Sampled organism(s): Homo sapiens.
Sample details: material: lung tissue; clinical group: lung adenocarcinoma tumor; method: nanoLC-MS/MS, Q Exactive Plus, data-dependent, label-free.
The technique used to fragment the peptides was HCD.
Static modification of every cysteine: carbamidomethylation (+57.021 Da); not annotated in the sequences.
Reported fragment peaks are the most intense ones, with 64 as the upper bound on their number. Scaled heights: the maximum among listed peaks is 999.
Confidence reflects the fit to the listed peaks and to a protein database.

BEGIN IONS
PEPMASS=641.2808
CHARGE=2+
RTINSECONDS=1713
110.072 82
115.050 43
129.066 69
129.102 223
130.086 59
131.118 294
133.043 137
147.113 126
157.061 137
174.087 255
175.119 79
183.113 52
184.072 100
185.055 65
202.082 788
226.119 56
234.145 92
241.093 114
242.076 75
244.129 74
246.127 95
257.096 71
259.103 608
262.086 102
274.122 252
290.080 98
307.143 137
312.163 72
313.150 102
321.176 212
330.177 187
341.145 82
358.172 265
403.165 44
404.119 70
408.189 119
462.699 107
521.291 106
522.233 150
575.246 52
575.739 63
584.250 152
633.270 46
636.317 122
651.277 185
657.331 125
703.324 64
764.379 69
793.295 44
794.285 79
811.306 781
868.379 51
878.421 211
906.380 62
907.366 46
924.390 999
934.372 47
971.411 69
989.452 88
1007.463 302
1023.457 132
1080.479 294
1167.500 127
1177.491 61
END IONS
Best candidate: NSGVICENTCK
Match confidence: very high, 99%
Modifications: only the fixed ones | Chemical formula: C49H84N16O20S2 | Monoisotopic mass: 1280.5489 Da | Precursor mass error: -1.5 ppm | From protein: Glucosidase 2 subunit beta (PRKCSH, P14314) | Residues: 107-117 | Protein's organism: Homo sapiens | Neutral mass: 1280.547 Da | Order taken from the database: N1-S2
Annotated peaks: 129.102 -> y(1)-18; 130.086 -> y(1)-17; 133.043 -> imm. C(cam); 147.113 -> y(1); 174.087 -> a(2); 184.072 -> b(2)-18; 185.055 -> b(2)-17; 202.082 -> b(2); 226.119 -> internal SGV-18; 241.093 -> b(3)-18; 242.076 -> b(3)-17; 244.129 -> internal SGV; 246.127 -> internal IC-28; 259.103 -> b(3); 262.086 -> internal TC; 274.122 -> internal IC; 290.080 -> internal CE; 307.143 -> y(2); 330.177 -> a(4); 341.145 -> b(4)-17; 358.172 -> b(4); 403.165 -> internal ICE; 408.189 -> y(3); 462.699 -> y(7)^2; 522.233 -> y(4); 633.270 -> y(5)-18; 651.277 -> y(5); 793.295 -> y(6)-18; 794.285 -> y(6)-17; 811.306 -> y(6); 906.380 -> y(7)-18; 907.366 -> y(7)-17; 924.390 -> y(7); 1023.457 -> y(8); 1080.479 -> y(9)